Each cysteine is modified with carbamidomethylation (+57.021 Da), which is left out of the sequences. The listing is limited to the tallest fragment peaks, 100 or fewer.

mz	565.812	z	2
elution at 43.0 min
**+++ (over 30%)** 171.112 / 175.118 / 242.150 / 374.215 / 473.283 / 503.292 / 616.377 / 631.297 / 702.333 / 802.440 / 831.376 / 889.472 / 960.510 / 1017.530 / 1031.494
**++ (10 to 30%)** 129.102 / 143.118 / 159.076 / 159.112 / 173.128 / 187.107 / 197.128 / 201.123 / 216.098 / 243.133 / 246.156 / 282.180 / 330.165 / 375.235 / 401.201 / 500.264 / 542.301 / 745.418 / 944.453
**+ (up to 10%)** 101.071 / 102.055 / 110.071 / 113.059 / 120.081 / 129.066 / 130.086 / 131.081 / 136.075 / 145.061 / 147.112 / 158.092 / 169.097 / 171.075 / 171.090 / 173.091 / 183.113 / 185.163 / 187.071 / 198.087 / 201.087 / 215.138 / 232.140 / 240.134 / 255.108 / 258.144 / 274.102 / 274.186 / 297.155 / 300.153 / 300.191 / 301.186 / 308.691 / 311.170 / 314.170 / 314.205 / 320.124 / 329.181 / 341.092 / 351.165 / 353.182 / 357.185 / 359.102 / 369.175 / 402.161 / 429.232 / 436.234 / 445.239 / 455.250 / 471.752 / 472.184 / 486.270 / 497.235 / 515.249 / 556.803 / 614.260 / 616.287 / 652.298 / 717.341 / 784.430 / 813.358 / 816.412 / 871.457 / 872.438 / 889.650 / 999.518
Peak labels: 171.112 b2 | 889.472 y8 | 1017.530 y10 | 802.440 y7 | 616.377 y5 | 175.118 y1 | 960.510 y9 | 503.292 y4 | 242.150 b3 | 243.133 EL internal | 201.123 TV internal | 375.235 y3 | 173.128 TV-CO internal | 745.418 y6 | 143.118 a2 | 159.076 AS internal | 500.264 y10-H2O^2+ | 216.098 GAS internal | 131.081 AS-CO internal | 471.752 y9-H2O^2+ | 274.102 SGE internal | 215.138 EL-CO internal | 274.186 y2 | 871.457 y8-H2O | 101.071 Q immonium | 311.170 b4-H2O | 556.803 p-H2O^2+ | 129.066 GA internal | 445.239 y8^2+ | 999.518 y10-H2O | 329.181 b4 | 497.235 b6-H2O | 436.234 y8-H2O^2+ | 308.691 y5^2+ | 187.071 GE internal | 102.055 E immonium | 301.186 a4 | 486.270 y4-NH3 | 198.087 GAS-H2O internal | 515.249 b6 | 158.092 y1-NH3 | 145.061 SG internal | 872.438 y8-NH3 | 300.153 GEL internal | 183.113 TV-H2O internal | 784.430 y7-H2O
Peptide: LGASGELQTVR
Match confidence: firm, 99%
Alternative assignments: n/a
Modified residues: none; Molecular formula: C47H83N15O17; Matched intensity: 57%; Backbone bonds with an ion: 10 of 10; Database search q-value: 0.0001; Neutral mass: 1129.609 Da; Order not shown by the fragments: none

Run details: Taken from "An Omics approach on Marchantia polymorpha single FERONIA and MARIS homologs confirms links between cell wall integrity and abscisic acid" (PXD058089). organism=Marchantia polymorpha. Sample details: run type: fraction series; material: thallus with rhizoids; pooled conditions: Tak-1, Tak-2, Mpfer-1, Mpmri-1; extract: strong cation exchange fractionation; fraction: SCX fraction 7. Peptides were produced with trypsin as the protease. Acquisition details: instrument Q Exactive Plus, fragmentation HCD.